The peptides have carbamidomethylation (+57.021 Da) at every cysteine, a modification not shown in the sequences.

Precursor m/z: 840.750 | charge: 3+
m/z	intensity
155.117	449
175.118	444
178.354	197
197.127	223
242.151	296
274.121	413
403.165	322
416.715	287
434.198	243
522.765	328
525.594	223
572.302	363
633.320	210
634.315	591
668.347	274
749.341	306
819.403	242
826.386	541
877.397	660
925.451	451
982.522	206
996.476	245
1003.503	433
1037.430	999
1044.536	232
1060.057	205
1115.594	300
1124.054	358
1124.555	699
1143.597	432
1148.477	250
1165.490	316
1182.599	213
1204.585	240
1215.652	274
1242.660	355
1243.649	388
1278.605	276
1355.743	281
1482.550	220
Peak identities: 175.118 (y1) | 434.198 (y4) | 634.315 (y6) | 749.341 (y7) | 877.397 (y9) | 1037.430 (y10) | 1165.490 (y11) | 1124.054 (y21 2+) | 274.121 (b2) | 403.165 (b3) | 819.403 (b6) | 1044.536 (b9) | 522.765 (b9 2+) | 1143.597 (b10) | 572.302 (b10 2+) | 1242.660 (b11) | 1355.743 (b12) | 1148.477 (y11-NH3) | 1115.594 (a10) | 242.151 (internal LQ) | 1124.555 (y21 2+ isotope)
ID: (+43.01)-VMEIFRPGAVVLQCGADSLSGDR (confidence 60%); or something unlisted (confidence 40%)
Neutral mass: 2519.228 Da

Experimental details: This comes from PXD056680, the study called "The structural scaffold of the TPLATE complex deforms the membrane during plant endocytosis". The biological material was derived from Arabidopsis thaliana. The protein sample was treated with trypsin for digestion.